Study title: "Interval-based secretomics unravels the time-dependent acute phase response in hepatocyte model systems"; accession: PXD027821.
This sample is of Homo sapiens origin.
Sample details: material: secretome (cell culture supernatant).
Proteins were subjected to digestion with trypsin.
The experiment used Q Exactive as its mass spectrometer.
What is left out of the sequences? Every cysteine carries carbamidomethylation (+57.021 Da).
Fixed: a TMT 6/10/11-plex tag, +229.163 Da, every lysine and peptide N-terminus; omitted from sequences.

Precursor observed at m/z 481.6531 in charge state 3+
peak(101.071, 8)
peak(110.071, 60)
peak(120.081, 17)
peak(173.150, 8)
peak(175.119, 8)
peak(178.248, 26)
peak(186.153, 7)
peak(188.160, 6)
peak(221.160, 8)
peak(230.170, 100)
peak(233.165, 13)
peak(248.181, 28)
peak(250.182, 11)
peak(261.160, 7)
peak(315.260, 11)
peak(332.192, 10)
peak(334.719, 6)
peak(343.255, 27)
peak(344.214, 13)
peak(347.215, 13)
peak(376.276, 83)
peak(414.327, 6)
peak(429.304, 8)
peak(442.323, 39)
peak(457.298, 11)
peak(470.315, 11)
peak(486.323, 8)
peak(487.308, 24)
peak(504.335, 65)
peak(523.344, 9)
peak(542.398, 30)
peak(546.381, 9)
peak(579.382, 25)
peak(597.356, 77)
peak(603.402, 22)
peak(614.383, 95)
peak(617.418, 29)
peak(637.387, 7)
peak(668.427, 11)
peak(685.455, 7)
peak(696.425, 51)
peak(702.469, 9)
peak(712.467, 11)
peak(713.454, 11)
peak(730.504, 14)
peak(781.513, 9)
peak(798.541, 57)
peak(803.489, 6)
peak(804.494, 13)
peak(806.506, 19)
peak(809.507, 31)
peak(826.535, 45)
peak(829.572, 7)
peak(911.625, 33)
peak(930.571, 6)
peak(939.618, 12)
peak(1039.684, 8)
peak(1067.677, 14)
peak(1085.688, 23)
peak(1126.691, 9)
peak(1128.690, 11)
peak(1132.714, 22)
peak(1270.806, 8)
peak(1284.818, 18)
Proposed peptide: IRDVLIQK [very high, 99%]
Chemical formula: C60[13C]8H121N15[15N]2O16; Calculated mass: 1441.9386 Da; Bonds covered: 7 of 7; Protein match: Protein IMPACT (IMPACT, Q9P2X3); Protein positions: 109-116; Order not fixed by the main ion series: none
Labelled peaks: 230.17 (whole tag), 614.38 (b3), 376.28 (y1), 597.36 (b3-NH3), 504.34 (y2), 798.54 (a5), 696.43 (b4-NH3), 826.54 (b5), 911.63 (a6), 809.51 (b5-NH3), 617.42 (y3), 343.26 (b1), 487.31 (y2-NH3), 1067.68 (b7), 730.50 (y4), 939.62 (b6), 250.18 (b2^2+), 470.32 (b6^2+), 315.26 (a1), 713.45 (b4), 486.32 (y2-H2O), 1039.68 (a7), 101.07 (imm. Q), 685.46 (a4), 829.57 (y5)